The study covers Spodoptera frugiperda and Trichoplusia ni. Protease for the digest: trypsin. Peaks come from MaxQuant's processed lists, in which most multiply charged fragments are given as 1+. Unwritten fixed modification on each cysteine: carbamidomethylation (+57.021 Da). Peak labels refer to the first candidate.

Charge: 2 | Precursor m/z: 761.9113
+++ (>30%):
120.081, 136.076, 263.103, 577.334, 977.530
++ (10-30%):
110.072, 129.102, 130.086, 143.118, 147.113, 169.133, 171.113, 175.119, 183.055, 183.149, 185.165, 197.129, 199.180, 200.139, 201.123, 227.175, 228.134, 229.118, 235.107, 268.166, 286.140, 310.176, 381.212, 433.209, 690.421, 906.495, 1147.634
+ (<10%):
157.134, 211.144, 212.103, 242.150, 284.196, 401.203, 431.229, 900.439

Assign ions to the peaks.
[(120.081, "Imm-F"), (577.334, "y5"), (136.076, "Imm-Y"), (263.103, "b2"), (977.530, "y9"), (129.102, "y1-18"), (268.166, "int(PVA)"), (147.113, "y1"), (906.495, "y8"), (381.212, "y3"), (310.176, "y2"), (171.113, "int(IG)"), (433.209, "b4"), (201.123, "int(DI-28)"), (286.140, "int(DIG)"), (235.107, "a2"), (197.129, "int(PV)"), (1147.634, "y11"), (143.118, "int(IG-28)"), (690.421, "y6"), (183.149, "int(LP-28)"), (130.086, "y1-17"), (169.133, "int(PV-28)"), (229.118, "int(DI)"), (211.144, "int(LP)"), (431.229, "int(PVAY)"), (401.203, "int(IASE)"), (242.150, "int(GIA)"), (284.196, "int(IGI)")]

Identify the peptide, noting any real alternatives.
FDIGIASELPVAYK
ID confidence: confident

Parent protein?
39S ribosomal protein L28, mitochondrial (LOC118263642, A0A2H1W174, Spodoptera frugiperda), residues 22 to 35.